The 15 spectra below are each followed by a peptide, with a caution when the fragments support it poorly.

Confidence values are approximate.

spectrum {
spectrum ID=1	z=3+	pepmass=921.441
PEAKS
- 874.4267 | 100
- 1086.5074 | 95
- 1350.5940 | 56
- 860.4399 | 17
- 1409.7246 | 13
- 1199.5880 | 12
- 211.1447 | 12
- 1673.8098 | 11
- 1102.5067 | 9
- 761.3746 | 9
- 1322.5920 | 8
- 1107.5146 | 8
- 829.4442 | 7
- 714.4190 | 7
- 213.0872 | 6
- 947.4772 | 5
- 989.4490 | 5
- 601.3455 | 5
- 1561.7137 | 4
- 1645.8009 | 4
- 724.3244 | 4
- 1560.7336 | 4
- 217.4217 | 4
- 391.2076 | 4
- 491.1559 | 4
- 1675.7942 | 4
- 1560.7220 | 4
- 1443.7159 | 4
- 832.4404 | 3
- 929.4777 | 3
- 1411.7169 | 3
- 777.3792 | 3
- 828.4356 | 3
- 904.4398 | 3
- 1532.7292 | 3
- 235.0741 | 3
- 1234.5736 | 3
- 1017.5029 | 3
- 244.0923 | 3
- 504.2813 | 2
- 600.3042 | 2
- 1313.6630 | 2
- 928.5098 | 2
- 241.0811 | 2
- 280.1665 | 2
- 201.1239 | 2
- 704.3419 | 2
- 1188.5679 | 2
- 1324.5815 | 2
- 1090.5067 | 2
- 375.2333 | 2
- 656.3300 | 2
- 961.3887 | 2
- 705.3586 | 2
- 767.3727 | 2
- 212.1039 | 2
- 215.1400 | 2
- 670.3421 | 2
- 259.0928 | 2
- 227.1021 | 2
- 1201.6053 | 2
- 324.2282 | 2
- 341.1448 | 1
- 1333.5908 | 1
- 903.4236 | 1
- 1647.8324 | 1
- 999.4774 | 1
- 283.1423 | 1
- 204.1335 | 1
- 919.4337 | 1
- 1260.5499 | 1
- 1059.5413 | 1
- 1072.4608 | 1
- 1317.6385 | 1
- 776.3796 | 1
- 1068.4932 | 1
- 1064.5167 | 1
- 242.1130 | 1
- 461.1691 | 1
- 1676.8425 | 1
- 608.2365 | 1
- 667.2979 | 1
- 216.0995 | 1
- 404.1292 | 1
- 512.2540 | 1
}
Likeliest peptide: no reliable match

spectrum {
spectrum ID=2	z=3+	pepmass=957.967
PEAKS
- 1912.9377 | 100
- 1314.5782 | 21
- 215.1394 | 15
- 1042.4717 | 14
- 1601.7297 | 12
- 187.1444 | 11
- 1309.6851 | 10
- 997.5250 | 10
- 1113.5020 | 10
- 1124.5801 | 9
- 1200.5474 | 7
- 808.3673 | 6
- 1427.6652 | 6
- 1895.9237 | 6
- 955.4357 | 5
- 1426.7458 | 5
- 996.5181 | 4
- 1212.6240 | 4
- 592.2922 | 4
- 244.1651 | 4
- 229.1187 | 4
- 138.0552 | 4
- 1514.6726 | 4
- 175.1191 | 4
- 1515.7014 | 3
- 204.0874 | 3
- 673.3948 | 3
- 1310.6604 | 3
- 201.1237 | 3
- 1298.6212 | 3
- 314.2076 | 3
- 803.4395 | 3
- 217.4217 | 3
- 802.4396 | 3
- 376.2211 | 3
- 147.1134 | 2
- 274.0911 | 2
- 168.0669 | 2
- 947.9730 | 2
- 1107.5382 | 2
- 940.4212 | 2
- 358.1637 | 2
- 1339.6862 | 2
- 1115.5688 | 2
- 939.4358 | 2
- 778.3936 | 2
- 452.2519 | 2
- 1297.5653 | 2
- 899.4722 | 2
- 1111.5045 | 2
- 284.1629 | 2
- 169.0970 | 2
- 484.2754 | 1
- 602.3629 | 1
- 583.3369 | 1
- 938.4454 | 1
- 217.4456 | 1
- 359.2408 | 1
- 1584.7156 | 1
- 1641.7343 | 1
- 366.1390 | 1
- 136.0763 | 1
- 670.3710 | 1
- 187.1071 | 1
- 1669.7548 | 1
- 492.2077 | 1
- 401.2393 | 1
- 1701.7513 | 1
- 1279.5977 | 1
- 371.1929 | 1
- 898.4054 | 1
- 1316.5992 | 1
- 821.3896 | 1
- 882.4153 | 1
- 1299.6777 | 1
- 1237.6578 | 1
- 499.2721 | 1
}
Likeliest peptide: not identified

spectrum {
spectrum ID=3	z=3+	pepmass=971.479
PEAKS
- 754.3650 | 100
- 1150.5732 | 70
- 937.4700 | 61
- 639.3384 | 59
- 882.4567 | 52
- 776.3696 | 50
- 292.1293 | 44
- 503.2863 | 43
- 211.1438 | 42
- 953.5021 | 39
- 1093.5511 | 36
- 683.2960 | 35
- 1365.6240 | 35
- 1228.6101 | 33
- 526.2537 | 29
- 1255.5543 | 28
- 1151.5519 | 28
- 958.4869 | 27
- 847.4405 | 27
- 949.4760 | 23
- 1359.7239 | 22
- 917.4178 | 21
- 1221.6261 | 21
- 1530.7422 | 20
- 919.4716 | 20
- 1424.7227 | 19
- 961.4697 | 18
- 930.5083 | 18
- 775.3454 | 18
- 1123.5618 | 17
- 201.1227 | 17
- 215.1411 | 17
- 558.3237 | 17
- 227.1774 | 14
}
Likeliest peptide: no reliable match

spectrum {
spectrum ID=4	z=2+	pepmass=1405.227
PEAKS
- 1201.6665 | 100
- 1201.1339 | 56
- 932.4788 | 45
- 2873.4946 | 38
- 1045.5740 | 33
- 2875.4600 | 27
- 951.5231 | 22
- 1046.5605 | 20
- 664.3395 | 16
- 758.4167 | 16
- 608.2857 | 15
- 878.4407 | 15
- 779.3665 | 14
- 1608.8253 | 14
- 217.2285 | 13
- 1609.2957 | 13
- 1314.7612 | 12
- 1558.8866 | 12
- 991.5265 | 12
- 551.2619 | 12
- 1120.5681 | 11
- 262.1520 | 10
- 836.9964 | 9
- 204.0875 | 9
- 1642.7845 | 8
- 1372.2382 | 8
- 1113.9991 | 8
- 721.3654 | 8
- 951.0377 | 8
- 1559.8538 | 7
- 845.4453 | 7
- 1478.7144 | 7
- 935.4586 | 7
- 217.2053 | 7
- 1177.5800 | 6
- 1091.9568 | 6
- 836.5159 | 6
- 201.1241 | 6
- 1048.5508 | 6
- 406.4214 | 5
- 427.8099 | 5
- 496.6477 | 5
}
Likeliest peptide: no peptide assigned

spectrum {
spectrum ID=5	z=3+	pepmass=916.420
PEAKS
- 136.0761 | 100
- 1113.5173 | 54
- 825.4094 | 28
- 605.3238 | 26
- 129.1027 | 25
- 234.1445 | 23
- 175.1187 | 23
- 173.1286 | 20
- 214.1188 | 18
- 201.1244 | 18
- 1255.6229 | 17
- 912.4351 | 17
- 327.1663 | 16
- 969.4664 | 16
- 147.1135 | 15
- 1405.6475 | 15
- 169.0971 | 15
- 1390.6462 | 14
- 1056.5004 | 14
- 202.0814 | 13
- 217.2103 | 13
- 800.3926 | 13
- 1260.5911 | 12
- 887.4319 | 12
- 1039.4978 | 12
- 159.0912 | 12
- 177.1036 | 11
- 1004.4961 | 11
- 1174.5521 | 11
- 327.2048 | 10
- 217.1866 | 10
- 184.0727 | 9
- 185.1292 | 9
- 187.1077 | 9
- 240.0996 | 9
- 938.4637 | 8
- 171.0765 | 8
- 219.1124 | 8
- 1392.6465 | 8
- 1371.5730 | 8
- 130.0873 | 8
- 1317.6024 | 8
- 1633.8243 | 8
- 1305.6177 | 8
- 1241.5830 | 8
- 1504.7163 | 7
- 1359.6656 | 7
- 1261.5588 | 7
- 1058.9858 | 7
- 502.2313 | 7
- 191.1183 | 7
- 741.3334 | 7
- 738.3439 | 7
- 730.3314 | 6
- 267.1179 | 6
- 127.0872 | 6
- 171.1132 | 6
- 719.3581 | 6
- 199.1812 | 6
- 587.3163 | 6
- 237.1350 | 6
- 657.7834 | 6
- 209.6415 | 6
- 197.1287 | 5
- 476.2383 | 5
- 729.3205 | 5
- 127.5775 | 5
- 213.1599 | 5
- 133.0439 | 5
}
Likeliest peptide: no reliable match

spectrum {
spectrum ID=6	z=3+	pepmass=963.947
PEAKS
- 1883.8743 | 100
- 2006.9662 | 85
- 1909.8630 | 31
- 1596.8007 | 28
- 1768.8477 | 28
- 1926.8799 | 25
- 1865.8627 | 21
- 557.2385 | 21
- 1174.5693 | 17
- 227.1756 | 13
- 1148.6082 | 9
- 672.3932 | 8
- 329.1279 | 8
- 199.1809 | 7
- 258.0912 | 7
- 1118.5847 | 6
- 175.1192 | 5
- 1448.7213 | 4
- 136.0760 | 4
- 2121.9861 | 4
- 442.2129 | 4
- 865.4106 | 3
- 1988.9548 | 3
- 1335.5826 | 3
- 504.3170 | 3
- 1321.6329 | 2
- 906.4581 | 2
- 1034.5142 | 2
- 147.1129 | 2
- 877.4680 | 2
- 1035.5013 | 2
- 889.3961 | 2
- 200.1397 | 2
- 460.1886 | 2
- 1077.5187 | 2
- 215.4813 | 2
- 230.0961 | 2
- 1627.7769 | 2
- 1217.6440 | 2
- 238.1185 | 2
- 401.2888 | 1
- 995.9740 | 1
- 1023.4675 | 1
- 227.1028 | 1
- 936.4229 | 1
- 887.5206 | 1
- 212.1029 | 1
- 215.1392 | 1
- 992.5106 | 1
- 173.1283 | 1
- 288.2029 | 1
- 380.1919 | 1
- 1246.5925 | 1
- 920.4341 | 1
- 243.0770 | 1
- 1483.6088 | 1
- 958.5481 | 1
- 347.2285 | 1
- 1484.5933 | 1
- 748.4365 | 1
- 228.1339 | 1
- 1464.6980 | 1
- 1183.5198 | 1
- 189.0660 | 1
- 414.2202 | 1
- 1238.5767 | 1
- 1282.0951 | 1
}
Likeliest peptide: not identified

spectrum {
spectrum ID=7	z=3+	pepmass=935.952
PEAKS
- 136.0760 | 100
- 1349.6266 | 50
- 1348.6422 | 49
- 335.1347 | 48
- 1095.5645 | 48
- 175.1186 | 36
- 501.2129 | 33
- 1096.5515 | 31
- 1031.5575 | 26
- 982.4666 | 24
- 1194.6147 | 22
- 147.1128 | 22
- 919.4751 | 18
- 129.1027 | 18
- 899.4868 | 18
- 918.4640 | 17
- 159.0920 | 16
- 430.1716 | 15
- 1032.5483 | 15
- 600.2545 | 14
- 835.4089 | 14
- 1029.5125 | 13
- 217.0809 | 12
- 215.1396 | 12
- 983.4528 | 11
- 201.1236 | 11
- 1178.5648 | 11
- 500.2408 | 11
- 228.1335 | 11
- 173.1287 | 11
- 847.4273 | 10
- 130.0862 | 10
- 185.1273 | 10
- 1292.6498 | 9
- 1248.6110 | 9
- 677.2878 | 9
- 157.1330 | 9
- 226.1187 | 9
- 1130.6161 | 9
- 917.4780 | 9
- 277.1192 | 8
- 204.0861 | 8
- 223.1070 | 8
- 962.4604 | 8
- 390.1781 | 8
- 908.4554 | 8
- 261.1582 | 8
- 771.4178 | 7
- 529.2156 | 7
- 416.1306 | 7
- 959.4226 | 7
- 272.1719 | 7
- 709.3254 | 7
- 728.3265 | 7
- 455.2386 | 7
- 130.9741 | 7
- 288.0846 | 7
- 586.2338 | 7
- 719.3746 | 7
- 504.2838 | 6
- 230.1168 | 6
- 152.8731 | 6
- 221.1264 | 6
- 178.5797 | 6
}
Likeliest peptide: unidentified

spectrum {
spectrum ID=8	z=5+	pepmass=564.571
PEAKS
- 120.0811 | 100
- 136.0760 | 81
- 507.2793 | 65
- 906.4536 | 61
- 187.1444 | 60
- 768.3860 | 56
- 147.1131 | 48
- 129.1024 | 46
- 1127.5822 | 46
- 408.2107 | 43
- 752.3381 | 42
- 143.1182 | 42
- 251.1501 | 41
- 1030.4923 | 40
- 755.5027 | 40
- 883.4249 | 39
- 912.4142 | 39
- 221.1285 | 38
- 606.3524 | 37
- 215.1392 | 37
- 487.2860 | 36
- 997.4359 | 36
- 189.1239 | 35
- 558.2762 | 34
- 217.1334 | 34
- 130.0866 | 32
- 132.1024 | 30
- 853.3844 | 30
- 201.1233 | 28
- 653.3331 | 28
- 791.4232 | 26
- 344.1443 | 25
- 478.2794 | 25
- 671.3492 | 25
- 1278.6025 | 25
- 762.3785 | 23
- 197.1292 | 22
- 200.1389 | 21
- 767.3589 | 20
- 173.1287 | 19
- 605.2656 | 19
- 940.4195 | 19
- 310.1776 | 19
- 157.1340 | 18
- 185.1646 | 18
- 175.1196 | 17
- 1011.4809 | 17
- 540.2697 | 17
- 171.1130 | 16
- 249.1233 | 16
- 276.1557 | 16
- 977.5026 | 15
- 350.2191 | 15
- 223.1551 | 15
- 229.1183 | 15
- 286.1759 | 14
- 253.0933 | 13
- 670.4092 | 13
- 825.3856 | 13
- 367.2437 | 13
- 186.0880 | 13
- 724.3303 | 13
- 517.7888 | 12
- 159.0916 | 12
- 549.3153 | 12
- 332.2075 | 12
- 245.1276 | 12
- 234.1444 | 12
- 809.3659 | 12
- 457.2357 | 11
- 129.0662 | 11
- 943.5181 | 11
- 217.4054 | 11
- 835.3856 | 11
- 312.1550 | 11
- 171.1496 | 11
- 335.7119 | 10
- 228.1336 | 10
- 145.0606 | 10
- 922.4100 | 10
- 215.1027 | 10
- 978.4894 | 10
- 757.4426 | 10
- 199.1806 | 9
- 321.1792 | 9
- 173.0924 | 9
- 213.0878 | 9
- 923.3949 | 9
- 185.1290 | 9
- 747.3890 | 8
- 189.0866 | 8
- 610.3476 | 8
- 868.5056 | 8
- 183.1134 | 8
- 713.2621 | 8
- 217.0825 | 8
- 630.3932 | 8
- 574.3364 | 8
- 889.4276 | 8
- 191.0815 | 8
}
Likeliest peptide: unidentified

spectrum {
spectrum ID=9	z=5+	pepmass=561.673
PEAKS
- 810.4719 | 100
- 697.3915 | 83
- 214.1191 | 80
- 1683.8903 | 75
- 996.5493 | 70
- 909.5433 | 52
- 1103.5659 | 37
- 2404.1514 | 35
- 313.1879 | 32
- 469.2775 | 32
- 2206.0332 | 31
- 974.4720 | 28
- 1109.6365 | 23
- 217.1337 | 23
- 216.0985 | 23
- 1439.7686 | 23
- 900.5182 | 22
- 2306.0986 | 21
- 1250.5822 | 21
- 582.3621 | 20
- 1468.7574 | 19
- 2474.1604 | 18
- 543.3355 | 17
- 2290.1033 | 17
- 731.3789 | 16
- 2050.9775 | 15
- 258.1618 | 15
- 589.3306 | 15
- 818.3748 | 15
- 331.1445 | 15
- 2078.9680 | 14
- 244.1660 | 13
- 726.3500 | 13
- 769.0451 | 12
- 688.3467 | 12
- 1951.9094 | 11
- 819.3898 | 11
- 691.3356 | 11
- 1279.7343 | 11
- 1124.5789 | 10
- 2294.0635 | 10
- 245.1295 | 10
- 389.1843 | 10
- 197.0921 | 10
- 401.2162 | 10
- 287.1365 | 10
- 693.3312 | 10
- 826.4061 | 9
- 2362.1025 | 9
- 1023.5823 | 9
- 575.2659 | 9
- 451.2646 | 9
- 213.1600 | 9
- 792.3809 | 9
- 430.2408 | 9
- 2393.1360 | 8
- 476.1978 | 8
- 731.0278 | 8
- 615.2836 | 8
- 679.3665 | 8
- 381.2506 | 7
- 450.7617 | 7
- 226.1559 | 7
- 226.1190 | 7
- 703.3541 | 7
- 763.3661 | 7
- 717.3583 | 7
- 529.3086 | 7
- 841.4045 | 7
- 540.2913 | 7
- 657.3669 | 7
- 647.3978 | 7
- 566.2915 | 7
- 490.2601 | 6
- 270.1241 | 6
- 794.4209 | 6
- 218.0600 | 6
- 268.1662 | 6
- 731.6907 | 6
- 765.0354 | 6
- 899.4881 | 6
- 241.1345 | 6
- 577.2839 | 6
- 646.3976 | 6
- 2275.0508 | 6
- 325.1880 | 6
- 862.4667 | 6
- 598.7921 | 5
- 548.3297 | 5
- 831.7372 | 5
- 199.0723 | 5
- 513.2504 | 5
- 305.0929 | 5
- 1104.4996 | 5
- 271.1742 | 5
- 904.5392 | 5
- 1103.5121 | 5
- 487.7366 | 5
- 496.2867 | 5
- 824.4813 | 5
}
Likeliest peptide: none found

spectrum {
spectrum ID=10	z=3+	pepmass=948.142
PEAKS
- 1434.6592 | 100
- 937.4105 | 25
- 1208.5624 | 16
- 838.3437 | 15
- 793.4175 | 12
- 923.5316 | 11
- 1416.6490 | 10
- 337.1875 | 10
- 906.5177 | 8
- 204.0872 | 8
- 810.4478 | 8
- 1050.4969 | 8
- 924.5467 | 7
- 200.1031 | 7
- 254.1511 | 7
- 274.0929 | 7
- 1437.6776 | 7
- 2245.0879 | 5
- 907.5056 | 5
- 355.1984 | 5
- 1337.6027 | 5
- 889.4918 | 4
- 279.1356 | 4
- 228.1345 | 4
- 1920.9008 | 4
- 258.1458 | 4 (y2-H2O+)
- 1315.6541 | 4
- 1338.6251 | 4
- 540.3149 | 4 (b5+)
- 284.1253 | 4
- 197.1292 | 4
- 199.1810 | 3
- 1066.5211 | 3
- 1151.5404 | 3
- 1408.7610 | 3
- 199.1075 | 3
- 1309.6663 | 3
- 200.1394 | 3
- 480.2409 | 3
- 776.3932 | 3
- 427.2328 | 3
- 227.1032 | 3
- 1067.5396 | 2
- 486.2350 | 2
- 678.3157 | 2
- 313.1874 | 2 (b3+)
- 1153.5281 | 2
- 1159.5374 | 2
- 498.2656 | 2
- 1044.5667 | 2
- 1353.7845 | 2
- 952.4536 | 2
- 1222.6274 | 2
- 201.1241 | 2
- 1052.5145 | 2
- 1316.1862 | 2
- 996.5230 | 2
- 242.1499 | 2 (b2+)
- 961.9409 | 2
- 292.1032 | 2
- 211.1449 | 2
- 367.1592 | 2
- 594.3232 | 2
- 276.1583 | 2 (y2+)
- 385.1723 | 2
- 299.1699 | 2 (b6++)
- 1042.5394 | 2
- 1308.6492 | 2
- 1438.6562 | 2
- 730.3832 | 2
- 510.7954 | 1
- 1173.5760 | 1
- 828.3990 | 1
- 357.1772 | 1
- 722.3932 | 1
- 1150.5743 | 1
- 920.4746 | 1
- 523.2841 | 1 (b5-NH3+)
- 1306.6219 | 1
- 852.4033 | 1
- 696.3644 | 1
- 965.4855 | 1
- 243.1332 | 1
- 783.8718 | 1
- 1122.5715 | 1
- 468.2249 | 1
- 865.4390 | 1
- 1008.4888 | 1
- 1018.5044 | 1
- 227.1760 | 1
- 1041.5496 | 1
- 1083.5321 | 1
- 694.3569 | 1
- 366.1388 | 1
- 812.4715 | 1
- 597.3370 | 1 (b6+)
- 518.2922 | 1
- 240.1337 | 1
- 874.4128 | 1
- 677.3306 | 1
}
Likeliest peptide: LQAK(+42.01)GGQAVDSDSIKDRM(+15.99)PVPSVEEK (confidence 0.25); else (+42.01)-LQAKGGQAVDSDSIKDRM(+15.99)PVPSVEEK (confidence 0.10)
The doubt is over which residue is modified.

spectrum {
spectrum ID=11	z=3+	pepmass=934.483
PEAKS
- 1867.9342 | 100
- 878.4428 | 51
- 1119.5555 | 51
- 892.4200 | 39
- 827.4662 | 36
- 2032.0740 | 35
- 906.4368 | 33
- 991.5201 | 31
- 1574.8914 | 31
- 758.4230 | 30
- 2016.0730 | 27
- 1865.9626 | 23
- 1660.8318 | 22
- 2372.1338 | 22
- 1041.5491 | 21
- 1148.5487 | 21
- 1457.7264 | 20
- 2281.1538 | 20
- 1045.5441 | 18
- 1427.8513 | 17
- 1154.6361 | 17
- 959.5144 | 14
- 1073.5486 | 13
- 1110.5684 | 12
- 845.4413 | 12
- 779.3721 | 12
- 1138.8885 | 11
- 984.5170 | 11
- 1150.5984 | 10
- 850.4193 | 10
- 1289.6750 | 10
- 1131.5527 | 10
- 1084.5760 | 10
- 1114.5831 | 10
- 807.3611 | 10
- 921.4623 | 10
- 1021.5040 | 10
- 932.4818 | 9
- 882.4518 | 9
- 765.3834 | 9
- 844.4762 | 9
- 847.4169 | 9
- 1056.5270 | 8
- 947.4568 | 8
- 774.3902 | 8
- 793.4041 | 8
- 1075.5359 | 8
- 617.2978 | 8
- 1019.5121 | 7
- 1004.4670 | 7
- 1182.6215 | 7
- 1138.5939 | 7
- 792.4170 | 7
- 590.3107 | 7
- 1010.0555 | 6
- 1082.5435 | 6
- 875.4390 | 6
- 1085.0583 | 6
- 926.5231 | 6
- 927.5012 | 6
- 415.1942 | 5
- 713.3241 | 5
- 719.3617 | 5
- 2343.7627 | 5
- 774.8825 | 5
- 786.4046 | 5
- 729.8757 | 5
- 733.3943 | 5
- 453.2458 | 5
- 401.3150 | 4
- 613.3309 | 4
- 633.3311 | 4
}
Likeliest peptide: no confident match

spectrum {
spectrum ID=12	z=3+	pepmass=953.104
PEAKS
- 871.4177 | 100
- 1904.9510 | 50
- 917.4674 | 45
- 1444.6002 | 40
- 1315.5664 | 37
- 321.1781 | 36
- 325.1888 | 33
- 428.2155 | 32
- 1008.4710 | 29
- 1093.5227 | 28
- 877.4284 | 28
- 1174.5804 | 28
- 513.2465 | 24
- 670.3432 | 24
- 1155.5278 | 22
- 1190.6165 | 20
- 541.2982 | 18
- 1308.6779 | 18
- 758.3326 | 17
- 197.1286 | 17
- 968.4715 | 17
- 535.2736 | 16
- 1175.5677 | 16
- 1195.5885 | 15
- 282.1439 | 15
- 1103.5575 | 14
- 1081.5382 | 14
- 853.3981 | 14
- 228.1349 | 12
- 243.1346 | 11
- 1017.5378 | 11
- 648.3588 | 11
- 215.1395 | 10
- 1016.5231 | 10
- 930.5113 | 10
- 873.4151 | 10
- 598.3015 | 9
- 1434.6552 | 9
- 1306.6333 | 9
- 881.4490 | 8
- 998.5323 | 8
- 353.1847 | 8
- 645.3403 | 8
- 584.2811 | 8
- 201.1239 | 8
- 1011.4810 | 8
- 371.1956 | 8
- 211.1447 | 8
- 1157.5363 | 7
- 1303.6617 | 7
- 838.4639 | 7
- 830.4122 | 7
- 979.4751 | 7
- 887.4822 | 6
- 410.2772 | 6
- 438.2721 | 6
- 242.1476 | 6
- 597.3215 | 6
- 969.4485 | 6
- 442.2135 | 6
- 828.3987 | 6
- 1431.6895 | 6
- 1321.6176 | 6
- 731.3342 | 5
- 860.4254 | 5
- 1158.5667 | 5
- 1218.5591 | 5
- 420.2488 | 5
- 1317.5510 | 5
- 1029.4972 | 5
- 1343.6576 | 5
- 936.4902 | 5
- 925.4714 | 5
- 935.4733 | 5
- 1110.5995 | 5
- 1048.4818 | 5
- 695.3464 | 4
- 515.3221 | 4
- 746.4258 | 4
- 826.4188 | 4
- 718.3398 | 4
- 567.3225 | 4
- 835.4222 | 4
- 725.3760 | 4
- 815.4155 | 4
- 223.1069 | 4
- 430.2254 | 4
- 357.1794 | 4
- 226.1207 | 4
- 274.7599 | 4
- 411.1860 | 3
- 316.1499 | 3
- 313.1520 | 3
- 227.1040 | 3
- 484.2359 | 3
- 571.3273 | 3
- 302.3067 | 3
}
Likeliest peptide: no peptide assigned

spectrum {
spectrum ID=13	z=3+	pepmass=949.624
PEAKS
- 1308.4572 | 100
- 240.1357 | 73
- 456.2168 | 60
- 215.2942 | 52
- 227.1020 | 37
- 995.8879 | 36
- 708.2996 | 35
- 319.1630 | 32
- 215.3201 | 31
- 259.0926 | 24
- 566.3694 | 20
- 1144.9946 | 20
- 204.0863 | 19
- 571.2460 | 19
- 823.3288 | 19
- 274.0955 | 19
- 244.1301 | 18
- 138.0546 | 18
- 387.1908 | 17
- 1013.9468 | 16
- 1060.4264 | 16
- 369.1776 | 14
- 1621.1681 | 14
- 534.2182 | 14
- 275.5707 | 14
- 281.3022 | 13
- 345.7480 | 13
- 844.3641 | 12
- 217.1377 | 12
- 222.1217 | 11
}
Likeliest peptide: not identified

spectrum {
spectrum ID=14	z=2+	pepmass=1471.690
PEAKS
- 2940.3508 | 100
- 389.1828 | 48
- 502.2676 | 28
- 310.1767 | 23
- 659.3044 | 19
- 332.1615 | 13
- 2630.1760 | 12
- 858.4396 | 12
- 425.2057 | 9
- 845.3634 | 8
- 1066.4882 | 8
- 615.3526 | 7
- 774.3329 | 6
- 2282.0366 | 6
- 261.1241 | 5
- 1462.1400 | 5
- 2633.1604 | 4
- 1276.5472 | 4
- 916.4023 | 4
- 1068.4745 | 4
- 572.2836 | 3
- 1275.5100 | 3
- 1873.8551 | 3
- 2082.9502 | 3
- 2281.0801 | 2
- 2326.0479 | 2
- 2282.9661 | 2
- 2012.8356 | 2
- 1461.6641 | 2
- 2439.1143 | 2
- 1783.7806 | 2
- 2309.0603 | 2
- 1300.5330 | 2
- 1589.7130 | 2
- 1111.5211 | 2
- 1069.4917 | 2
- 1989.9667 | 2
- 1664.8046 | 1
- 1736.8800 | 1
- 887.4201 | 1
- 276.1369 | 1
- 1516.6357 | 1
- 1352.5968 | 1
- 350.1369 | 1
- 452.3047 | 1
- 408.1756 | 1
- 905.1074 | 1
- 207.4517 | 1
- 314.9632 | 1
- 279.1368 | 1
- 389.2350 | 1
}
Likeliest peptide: unidentified

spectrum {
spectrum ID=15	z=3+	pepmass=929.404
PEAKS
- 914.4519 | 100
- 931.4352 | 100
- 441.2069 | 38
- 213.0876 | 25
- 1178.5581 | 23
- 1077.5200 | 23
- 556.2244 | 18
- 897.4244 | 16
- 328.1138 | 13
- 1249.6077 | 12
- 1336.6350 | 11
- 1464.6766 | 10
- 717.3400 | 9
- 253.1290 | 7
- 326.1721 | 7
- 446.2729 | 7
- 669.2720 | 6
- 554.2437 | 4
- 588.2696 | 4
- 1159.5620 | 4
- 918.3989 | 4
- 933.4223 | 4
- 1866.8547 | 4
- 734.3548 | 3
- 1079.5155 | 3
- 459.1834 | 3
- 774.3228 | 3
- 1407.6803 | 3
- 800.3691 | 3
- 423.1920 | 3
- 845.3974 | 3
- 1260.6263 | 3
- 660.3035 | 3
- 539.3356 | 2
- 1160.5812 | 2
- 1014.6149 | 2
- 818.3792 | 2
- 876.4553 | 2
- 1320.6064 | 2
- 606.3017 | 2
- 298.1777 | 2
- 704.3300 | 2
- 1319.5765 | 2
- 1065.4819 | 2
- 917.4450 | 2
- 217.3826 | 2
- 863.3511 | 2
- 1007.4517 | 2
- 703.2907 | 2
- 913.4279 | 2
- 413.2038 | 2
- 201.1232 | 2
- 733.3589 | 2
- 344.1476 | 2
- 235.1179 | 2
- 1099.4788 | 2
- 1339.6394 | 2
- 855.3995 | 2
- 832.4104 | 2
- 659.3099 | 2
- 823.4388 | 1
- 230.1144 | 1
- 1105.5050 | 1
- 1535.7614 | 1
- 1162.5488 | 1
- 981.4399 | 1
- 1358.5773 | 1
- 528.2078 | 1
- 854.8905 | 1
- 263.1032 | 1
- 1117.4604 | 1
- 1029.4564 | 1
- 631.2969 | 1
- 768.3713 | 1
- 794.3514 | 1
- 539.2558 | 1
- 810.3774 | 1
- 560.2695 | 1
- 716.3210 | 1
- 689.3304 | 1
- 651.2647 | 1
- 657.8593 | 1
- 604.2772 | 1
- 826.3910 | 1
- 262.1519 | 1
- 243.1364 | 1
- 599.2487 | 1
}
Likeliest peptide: unidentified

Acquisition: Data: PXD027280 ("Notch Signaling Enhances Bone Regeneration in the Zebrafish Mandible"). The sample analysed here came from Danio rerio. Digestion enzyme: trypsin. Tandem mass spectra were obtained on Q Exactive HF. Fragment m/z values are singly charged equivalents where a charge could be assigned, and as recorded otherwise.